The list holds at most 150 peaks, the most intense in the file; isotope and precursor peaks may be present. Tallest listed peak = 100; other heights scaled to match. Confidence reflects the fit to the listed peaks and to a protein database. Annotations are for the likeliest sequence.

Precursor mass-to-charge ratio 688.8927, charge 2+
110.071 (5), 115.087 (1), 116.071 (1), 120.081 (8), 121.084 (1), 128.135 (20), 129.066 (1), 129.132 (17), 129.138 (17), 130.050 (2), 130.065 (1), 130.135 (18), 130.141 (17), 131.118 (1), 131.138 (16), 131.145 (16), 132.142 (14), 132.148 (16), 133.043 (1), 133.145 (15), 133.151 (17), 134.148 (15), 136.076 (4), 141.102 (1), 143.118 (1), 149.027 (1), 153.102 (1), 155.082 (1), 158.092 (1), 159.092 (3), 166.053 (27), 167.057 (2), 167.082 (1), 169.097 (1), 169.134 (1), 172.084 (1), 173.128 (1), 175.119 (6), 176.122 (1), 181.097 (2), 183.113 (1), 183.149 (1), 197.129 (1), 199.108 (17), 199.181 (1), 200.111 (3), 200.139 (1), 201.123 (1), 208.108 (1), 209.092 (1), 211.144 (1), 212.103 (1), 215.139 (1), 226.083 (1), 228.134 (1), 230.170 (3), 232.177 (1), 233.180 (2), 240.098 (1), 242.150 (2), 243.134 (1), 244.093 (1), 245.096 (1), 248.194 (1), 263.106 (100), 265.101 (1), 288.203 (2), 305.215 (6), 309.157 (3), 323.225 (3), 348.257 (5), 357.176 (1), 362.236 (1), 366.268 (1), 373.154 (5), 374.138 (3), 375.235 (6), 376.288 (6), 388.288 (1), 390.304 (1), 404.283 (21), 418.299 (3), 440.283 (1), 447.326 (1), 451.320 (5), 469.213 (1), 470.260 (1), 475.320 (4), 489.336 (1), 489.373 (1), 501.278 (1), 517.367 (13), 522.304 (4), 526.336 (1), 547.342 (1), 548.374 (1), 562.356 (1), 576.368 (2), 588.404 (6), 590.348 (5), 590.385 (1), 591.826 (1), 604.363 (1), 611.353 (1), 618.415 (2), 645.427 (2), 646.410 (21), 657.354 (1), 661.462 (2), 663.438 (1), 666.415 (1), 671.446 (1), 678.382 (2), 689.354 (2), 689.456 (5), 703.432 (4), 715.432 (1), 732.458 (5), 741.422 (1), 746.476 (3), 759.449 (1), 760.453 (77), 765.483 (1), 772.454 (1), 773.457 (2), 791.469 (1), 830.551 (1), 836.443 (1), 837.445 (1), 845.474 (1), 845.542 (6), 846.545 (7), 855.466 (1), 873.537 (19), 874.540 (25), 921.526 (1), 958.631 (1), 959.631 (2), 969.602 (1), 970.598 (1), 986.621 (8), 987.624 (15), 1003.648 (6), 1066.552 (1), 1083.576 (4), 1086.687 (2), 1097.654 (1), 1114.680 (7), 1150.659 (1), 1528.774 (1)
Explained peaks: 128.135 (reporter ion), 129.132 (reporter ion), 129.138 (reporter ion), 130.135 (reporter ion), 130.141 (reporter ion), 131.138 (reporter ion), 131.145 (reporter ion), 132.142 (reporter ion), 132.148 (reporter ion), 133.145 (reporter ion), 133.151 (reporter ion), 134.148 (reporter ion), 166.053 (y1), 167.057 (y1 isotope), 199.108 (y2-CH4SO), 200.111 (y2-CH4SO isotope), 200.139 (internal-NI-CO), 215.139 (internal-LE-CO), 226.083 (internal-EN-H2O), 228.134 (internal-NI), 242.150 (internal-LQ), 243.134 (internal-LE), 244.093 (internal-EN), 245.096 (y2-H2O), 263.106 (y2), 305.215 (tag ion), 357.176 (internal-LEN), 373.154 (y3-H2O), 374.138 (y3-NH3), 376.288 (a1), 404.283 (b1), 470.260 (internal-LENI), 489.373 (a2), 517.367 (b2), 618.415 (a3), 646.410 (b3), 732.458 (a4), 760.453 (b4), 845.542 (a5), 873.537 (b5), 958.631 (a6), 969.602 (b6-NH3), 986.621 (b6), 1086.687 (a7), 1097.654 (b7-NH3), 1114.680 (b7)
Interpretation: [TMTpro]-VLENILQPM[Oxidation], secure
Error: +0.2 ppm; Share of listed intensity explained: 72%; Bonds covered: 8 of 8; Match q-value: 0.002; From protein: Unconventional myosin-Va (Myo5a, Q9QYF3); Protein's organism: Rattus norvegicus; Precursor neutral mass: 1375.771 Da

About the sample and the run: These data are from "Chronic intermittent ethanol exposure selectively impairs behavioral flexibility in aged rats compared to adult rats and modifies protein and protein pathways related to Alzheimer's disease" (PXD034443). In terms of species, the sample is from Rattus norvegicus. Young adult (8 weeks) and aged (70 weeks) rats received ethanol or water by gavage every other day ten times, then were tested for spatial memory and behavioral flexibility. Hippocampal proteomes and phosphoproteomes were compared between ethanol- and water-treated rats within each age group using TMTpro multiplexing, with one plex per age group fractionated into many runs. The peptides come from proteins digested with trypsin. The instrument used was Q Exactive HF.